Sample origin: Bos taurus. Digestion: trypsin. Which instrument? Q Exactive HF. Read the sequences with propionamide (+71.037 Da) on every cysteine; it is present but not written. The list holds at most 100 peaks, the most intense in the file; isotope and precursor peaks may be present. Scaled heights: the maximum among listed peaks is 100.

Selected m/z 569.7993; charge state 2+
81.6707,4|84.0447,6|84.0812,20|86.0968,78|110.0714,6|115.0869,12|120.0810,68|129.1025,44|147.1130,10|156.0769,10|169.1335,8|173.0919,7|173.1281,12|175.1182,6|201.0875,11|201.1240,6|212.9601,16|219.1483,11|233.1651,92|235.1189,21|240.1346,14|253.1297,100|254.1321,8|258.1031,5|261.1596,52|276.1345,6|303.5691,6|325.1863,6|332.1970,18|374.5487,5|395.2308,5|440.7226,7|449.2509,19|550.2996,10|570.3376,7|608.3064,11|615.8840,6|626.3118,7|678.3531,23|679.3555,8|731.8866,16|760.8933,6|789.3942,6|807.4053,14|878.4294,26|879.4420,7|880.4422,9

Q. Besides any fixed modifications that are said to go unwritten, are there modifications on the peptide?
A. Negative.

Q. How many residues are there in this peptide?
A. 11 residues long.

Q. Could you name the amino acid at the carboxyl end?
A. Histidine (H).

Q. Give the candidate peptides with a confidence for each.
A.
#1 LFAEGATPVPH (prob. 99%)

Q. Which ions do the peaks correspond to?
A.
84.0447 → Imm-E-H2O
86.0968 → Imm-L/I
110.0714 → Imm-H
120.0810 → Imm-F
156.0769 → y1
173.0919 → int AT
201.0875 → int AE
233.1651 → a2
235.1189 → y2-H2O
253.1297 → y2
254.1321 → y2 isotope
261.1596 → b2
332.1970 → b3
395.2308 → int TPVP
449.2509 → y4
550.2996 → y5
678.3531 → y7
679.3555 → y7 isotope
789.3942 → y8-H2O
807.4053 → y8
878.4294 → y9

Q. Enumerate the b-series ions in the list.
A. b2 and b3.

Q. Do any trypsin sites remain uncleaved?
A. No missed cleavages.

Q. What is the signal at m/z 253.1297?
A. The identity of the m/z 253.1297 peak is y2: the last 2 residues (PH), charge 1+.

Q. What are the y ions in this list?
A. y1, y2, y4, y5, y7, y8 and y9.